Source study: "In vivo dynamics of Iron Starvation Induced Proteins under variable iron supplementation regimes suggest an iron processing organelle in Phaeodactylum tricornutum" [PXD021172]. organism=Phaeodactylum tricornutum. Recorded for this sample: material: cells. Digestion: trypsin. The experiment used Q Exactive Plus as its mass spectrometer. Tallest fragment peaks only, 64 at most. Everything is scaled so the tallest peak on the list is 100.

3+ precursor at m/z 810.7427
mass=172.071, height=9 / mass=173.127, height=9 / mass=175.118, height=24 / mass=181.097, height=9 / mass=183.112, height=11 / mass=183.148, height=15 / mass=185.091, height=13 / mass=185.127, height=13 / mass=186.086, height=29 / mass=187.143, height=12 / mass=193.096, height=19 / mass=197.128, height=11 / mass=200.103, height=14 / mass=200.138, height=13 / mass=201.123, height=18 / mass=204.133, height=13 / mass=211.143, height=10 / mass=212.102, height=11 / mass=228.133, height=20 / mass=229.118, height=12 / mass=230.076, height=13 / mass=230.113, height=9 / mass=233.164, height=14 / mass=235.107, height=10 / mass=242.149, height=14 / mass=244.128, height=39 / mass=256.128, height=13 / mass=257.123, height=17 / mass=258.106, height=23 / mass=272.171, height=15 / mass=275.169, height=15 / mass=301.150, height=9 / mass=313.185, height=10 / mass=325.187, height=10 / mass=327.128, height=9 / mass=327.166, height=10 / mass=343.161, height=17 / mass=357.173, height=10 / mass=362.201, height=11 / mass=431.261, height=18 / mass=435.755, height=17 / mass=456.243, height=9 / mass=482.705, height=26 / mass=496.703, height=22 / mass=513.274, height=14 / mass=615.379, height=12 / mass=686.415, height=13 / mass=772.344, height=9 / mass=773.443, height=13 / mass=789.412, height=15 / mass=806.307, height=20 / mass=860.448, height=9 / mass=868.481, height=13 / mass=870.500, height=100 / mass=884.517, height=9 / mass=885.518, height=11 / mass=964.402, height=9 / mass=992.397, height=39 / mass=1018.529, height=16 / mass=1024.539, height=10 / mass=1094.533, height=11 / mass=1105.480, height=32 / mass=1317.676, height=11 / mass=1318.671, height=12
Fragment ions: 275.17 y3; 431.26 y5; 615.38 y7; 686.42 y8; 773.44 y9; 870.50 y10; 435.76 y10(2+); 806.31 b6; 992.40 b7; 496.70 b7(2+); 1105.48 b8; 200.14 y2-H2O; 201.12 y2-NH3; 772.34 b12-NH3(2+); 193.10 a1; 964.40 a7; 212.10 internal-SAA-H2O; 228.13 internal-VGA; 230.11 internal-SAA; 242.15 internal-ALG; 256.13 internal-PSA; 313.19 internal-AALG; 325.19 internal-NLP; 327.17 internal-PSAA; 343.16 internal-IDN; 456.24 internal-IIDN
Possible identities:
- (cam)-YGYHNNWIIDNLPSAALGVGAK (0.30)
- YGYH(cam)NNWIIDNLPSAALGVGAK (0.05)
Positional isomers that this scan does not fully resolve.
Measured neutral mass: 2429.206 Da